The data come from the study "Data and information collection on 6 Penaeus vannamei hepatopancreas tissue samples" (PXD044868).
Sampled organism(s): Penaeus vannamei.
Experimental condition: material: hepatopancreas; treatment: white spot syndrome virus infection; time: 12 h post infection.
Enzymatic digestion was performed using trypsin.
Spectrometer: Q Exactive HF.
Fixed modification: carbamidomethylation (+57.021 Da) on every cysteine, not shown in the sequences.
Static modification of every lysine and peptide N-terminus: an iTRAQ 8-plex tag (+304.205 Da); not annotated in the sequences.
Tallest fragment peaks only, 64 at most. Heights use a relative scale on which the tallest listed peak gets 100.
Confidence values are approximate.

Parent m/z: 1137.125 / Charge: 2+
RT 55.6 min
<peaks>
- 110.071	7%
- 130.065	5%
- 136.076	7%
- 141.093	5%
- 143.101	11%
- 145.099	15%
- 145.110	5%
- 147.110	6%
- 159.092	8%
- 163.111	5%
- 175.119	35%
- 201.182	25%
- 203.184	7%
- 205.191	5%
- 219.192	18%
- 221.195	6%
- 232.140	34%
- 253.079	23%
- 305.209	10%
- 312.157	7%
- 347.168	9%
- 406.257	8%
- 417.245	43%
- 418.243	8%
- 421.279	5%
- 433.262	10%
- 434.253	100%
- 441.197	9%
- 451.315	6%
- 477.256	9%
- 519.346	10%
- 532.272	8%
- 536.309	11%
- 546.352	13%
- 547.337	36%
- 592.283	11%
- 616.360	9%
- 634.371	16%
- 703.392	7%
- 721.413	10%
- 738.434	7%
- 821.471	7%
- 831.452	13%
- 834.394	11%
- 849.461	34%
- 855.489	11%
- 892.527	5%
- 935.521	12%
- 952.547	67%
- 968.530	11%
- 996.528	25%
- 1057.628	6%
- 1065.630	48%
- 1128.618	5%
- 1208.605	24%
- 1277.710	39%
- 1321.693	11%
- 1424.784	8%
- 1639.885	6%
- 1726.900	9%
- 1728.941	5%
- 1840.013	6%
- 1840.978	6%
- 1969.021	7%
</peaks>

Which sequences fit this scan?
#1 EISSQFPDLPPLLDIER [99%]

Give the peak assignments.
175.119	y1
406.257	a1
417.245	y3
421.279	int LPPL
434.253	b1
519.346	a2
532.272	y4
536.309	int PPLLD
547.337	b2
616.360	b3-H2O
634.371	b3
703.392	b4-H2O
821.471	a5
831.452	b5-H2O
849.461	b5
855.489	y7
935.521	y8-NH3
952.547	y8
968.530	a6
996.528	b6
1065.630	y9
1208.605	b8
1277.710	y11
1321.693	b9
1424.784	y12
1726.900	y15

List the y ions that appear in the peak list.
y1, y3, y4, y7, y8, y9, y11, y12 and y15.

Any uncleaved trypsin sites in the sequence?
No missed sites.

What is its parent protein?
UDP-glycosyltransferases domain-containing protein (C7M84_001311, A0A3R7PAA3), residues 219 to 235; it is shared, with other genes numbering 2.